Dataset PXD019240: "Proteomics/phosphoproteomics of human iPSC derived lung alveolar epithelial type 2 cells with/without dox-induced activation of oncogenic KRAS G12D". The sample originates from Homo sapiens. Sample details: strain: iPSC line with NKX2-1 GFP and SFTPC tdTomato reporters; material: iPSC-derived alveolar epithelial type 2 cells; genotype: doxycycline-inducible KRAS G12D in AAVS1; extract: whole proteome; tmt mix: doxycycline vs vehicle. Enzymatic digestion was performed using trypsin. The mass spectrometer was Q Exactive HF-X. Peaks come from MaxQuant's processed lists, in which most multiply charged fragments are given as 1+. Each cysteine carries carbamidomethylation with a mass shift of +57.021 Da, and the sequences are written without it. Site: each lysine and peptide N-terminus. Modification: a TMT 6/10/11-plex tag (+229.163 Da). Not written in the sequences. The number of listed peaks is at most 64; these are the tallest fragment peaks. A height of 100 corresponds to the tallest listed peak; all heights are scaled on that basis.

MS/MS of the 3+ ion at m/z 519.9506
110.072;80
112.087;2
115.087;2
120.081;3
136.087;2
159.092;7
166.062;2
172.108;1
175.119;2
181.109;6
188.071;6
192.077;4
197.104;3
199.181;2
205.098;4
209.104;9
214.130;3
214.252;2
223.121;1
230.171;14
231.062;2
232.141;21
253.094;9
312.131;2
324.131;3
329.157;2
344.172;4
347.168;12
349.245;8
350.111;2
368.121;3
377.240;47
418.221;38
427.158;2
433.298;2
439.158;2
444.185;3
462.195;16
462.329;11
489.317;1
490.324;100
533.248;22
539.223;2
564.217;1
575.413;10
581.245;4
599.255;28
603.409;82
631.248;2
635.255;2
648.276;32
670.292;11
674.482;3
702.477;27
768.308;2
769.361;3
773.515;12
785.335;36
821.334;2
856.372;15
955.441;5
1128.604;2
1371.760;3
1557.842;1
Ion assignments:
ion	m/z
y1 +W	205.098
y3 +GR	418.221
y4 +D	533.248
y5 +D	648.276
y6 +H	785.335
y7 +A	856.372
y8 +V	955.441
b1 +F	377.240
b2 +L	490.324
b3 +I	603.409
b4 +V	702.477
b5 +A	773.515
y2-NH3	344.172
y5-NH3	631.248
y6-NH3	768.308
a1	349.245
a2	462.329
a3	575.413
a4	674.482
p	1557.842
int AH-CO	181.109
int AH	209.104
int GR	214.130
int DD	231.062
int HD	253.094
int AHD	324.131
int DGR	329.157
int HDD	368.121
int AHDD	439.158
int DDGR	444.185
Imm-H	110.072
Imm-R-NH3	112.087
Imm-F	120.081
Imm-W	159.092
whole tag	230.171
Call: FLIVAHDDGRW (prob. 0.99)
Modified residues: only the fixed ones
Formula: C70[13C]4H109N18[15N]O18
Error: -0.2 ppm
Share of listed intensity explained: 81%
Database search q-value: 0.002
From protein: Fascin (FSCN1, Q16658)
Position in protein: 91-101
Observed mass: 1556.830 Da
Specificity: one end was not made by the enzyme